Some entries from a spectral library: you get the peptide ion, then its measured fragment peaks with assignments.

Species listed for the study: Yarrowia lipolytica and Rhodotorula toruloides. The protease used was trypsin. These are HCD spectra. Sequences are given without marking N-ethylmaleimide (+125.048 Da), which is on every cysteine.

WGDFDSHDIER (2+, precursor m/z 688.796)
[110.070,38] "imm H"
[120.080,28] "imm F"
[120.132,24]
[129.101,77]
[130.064,44]
[130.086,38]
[136.074,32]
[147.112,60]
[159.091,238] "imm W"
[170.060,37]
[175.118,134] "y1"
[178.313,48]
[178.328,46]
[199.179,43]
[227.082,49]
[227.174,48]
[244.108,62] "b2"
[259.952,41]
[272.171,183]
[304.162,56] "y2"
[342.109,79]
[359.133,56] "b3"
[375.168,131]
[417.245,143] "y3"
[462.201,325]
[468.246,50]
[478.212,39]
[509.734,134] "y8 2+"
[532.271,117] "y4"
[567.248,182] "y9 2+"
[575.287,58]
[595.758,350] "y10 2+"
[621.224,36] "b5"
[623.261,52]
[666.280,74]
[669.333,107] "y5"
[670.360,69]
[671.283,118]
[679.796,92] "precursor-H2O 2+"
[680.285,999] "precursor-NH3 2+"
[756.363,251] "y6"
[871.390,190] "y7"
[943.332,63]
[960.345,48] "b8"
[986.714,39]
[1018.457,163] "y8"
[1133.493,117] "y9"
[1190.508,229] "y10"
Conf.: 0.99